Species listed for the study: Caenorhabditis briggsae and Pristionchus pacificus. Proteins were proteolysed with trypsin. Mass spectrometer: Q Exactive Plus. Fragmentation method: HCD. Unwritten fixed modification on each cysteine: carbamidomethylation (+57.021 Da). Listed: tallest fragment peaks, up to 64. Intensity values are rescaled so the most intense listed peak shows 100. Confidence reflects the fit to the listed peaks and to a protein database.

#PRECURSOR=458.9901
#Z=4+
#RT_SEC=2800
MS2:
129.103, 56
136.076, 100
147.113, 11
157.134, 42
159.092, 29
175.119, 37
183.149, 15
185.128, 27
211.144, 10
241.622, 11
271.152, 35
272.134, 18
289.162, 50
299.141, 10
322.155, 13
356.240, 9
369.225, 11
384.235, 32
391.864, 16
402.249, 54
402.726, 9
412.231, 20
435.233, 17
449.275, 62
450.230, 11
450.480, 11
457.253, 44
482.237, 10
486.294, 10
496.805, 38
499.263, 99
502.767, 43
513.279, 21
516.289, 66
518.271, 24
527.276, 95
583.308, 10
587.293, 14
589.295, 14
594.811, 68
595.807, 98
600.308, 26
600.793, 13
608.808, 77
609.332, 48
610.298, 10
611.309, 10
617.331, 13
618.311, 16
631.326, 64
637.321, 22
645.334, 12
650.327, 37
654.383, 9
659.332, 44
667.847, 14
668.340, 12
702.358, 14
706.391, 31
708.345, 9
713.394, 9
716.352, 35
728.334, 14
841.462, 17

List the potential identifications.
* RNLDVDRPSYTNLNR, 0.99

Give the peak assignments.
136.076	immonium Y
175.119	y1+
241.622	b4-NH3++
271.152	b2+
272.134	y2-NH3+
289.162	y2+
356.240	a3+
384.235	b3+
402.249	y3+
435.233	b7++
482.237	b4-NH3+
499.263	b4+
516.289	y4+
518.271	b9-H2O++
527.276	b9++
600.308	y5-NH3+
608.808	b10++
617.331	y5+
618.311	y10++
650.327	b11-H2O++
659.332	b11++
667.847	y11++
716.352	b12++

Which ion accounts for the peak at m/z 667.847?
The peak at m/z 667.847 is the ion y11++, which here means the last 11 residues (VDRPSYTNLNR), charge 2+.

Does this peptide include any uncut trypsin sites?
The chain stayed uncut after R1, which makes 1.